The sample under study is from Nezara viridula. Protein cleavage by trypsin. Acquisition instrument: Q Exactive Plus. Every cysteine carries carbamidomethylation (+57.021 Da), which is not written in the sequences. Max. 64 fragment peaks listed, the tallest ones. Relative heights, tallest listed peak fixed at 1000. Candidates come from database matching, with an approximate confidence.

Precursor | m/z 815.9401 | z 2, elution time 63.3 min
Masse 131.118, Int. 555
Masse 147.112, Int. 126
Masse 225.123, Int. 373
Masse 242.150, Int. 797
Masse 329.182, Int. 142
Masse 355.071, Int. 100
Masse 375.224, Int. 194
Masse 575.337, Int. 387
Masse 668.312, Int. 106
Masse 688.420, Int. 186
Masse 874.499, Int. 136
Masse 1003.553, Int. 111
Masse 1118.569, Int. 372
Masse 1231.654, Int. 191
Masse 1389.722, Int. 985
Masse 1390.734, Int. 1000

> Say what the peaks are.
y1 at 147.112, y3 at 375.224, y5 at 575.337, y6 at 688.420, y7 at 874.499, y8 at 1003.553, y9 at 1118.569, y10 at 1231.654, y12 at 1389.722, b2 at 242.150, b3 at 329.182, b2-NH3 at 225.123, y12 iso1 at 1390.734

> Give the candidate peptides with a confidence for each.
LQSALDEWLSIIDK
Reliability: 0.99

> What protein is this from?
Elongator complex protein 1 (NEZAVI_LOCUS15660, A0A9P0HTT9), residues 1161 to 1174.

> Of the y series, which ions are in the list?
y1, y3, y5, y6, y7, y8, y9, y10 and y12.

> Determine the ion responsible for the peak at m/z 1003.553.
m/z 1003.553 corresponds to y8, i.e. the last 8 residues (EWLSIIDK), charge 1+.